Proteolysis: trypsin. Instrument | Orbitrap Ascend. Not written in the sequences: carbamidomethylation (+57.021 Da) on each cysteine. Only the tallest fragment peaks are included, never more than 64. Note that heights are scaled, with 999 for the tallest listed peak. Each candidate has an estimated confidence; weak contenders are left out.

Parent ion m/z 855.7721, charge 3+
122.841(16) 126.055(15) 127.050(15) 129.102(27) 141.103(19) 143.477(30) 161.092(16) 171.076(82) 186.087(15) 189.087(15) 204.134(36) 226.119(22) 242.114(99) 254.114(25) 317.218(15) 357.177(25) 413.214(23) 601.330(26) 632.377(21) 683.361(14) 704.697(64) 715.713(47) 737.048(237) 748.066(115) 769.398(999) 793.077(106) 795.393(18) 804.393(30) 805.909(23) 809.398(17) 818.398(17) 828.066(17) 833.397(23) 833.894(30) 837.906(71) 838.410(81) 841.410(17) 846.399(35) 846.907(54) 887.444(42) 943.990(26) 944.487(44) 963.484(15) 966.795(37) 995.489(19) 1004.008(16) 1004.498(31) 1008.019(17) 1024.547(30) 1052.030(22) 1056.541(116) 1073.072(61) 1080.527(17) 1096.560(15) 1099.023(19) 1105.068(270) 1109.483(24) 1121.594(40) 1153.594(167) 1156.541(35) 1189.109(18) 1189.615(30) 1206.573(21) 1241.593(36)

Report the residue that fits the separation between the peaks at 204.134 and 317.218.
A gap of 113.084 fits leucine or isoleucine (L/I), residue mass 113.084.

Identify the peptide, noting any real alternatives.
TSAPPPQLVGPSAEM[Oxidation]REEIQNIGK
ID confidence: 98%
Other contenders: nothing close

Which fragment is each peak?
y2 = 204.13, y3 = 317.22, y14²⁺ = 809.40, y15²⁺ = 837.91, y16²⁺ = 887.44, y17²⁺ = 943.99, y18²⁺ = 1008.02, y19²⁺ = 1056.54, y20²⁺ = 1105.07, y21²⁺ = 1153.59, y21³⁺ = 769.40, y22²⁺ = 1189.11, y22³⁺ = 793.08, b2 = 189.09, b4 = 357.18, y1-H2O = 129.10, y15-CH4SO²⁺ = 805.91, y19-CH4SO²⁺ = 1024.55, y20-CH4SO²⁺ = 1073.07, y20-NH3²⁺ = 1096.56, y21-CH4SO²⁺ = 1121.59, b2-H2O = 171.08, b3-H2O = 242.11, b19-NH3²⁺ = 995.49, a2 = 161.09, internal-QNIG = 413.21, internal-PPPQLV = 632.38, y15²⁺+i = 838.41, y17²⁺+i = 944.49, y22²⁺+i = 1189.62